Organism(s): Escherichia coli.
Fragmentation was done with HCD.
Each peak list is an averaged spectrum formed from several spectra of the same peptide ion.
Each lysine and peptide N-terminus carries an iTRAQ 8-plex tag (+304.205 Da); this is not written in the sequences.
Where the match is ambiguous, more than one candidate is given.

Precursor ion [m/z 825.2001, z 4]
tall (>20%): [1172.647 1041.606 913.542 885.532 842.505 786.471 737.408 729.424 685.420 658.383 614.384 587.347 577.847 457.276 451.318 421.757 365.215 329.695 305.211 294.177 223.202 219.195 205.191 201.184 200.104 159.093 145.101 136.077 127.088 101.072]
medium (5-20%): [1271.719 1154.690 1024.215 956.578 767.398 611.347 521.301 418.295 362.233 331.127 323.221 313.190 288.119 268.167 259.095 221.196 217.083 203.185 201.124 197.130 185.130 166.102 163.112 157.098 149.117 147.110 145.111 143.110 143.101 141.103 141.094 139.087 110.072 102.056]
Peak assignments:
| m/z | ion |
|---|---|
| 451.318 | y1+ |
| 614.384 | y2+ |
| 685.420 | y3+ |
| 786.471 | y4+ |
| 885.532 | y5+ |
| 956.578 | y6+ |
| 1172.647 | y8+ |
| 1271.719 | y9+ |
| 362.233 | b1+ |
| 587.347 | b3+ |
| 658.383 | b4+ |
| 729.424 | b5+ |
| 842.505 | b6+ |
| 913.542 | b7+ |
| 1041.606 | b8+ |
| 1154.690 | b9+ |
| 288.119 | int SEA |
| 313.190 | int LAQ |
| 331.127 | int NSE |
| 101.072 | Imm-Q |
| 102.056 | Imm-E |
| 136.077 | Imm-Y |
| 305.211 | whole tag |
Call: GPQAALAQISGLDANSEVVSEAVTAYK
Est. probability: 99%
Mods: only the fixed ones
Monoisotopic mass: 3296.7714 Da
Intensity explained: 46%
Backbone bonds with an ion: 16 of 26
Order not fixed by the main ion series: P2-Q3, S10-V18, S20-E21